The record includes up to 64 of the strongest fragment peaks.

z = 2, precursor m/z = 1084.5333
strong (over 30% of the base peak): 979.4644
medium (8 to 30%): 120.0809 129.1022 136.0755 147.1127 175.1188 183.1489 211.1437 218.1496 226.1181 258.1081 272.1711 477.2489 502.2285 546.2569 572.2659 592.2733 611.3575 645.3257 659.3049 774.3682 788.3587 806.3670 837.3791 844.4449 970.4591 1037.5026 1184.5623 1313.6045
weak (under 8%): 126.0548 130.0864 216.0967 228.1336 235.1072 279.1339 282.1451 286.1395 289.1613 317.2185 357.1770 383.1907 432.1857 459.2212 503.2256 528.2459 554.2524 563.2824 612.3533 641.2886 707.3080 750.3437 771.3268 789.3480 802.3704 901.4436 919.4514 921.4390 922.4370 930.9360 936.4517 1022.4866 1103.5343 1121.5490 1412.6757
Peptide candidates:
#1 PLPPSTYVEFTVSGTDC(cam)VAK	0.99
Mass error: +0.6 ppm
Explained intensity: 56%
Bond coverage: 14 of 19
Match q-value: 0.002
Peptide ends: one end was not made by the enzyme
Order taken from the database: P1-L2, P4-Y7, G14-T15
Peak labels: imm(F) at 120.0809, y1-H2O at 129.1022, y1-NH3 at 130.0864, imm(Y) at 136.0755, y1 at 147.1127, a2 at 183.1489, b2 at 211.1437, y2 at 218.1496, internal PPS at 282.1451, internal PST at 286.1395, y3 at 317.2185, internal PPST at 383.1907, y4 at 477.2489, internal PPSTY at 546.2569, y5 at 592.2733, internal PPSTYV at 645.3257, y7 at 750.3437, y8 at 837.3791, y17^2+ at 930.9360, y9 at 936.4517, y18-H2O^2+ at 970.4591, y18^2+ at 979.4644, y10 at 1037.5026, y11 at 1184.5623, y12 at 1313.6045, y13 at 1412.6757

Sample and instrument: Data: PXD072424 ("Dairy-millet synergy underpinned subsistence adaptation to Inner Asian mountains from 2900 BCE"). Taxonomy: Homo sapiens. Sample details: material: dental calculus; extract: EDTA demineralization, FASP tryptic digest. Proteins were cut into peptides with trypsin. The instrument used was Q Exactive HF.